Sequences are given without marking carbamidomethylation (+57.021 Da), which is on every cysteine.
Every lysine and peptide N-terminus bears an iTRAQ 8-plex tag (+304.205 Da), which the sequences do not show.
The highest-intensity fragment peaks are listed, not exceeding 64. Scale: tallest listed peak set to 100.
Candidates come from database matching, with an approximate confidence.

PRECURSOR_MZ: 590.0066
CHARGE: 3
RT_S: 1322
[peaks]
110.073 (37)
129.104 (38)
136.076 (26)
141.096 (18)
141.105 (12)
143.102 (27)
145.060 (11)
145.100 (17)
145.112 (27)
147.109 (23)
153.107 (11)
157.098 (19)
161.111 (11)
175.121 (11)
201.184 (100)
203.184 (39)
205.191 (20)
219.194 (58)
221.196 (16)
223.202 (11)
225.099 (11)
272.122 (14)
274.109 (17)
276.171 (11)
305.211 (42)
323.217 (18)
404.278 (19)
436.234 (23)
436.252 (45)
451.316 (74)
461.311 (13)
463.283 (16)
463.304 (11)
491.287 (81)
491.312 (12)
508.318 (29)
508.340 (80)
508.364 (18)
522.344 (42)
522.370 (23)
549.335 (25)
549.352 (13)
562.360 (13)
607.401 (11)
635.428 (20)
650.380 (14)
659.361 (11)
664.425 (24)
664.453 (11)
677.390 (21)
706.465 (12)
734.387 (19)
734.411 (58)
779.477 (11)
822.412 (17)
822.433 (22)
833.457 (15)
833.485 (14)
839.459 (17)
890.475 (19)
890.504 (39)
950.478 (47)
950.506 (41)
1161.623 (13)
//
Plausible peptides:
1) WVSGVGVDGVGK 0.99
Chemical formula: C66[13C]14H130N20[15N]2O22; Precursor error: -9.1 ppm; Protein match: Ribulose bisphosphate carboxylase/oxygenase activase, chloroplastic (Ahy_B07g087748, A0A444YCV9); Order not fixed by the main ion series: V2-S3, V7-D8
Fragment annotation: b1+ 491.287 | y2+ 508.340 | y1+ 451.316 | b4+ 734.411 | cleaved tag 305.211 | b6+ 890.504 | y4+ 664.425 | b3+ 677.390 | internal GVD 272.122 | b5+ 833.485 | b9+ 1161.623 | a2+ 562.360 | y2-NH3+ 491.312 | y3+ 607.401 | a1+ 463.304

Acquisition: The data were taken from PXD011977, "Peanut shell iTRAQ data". The specimen is from Arachis hypogaea. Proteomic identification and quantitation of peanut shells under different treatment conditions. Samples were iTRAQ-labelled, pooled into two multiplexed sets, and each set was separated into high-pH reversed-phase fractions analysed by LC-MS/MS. Sample conditions: run type: fraction series; material: shell; extract: high-pH reversed-phase peptide fraction; itraq channels: mixed treatment conditions. The peptides come from proteins digested with trypsin. Instrument of acquisition: TripleTOF 5600.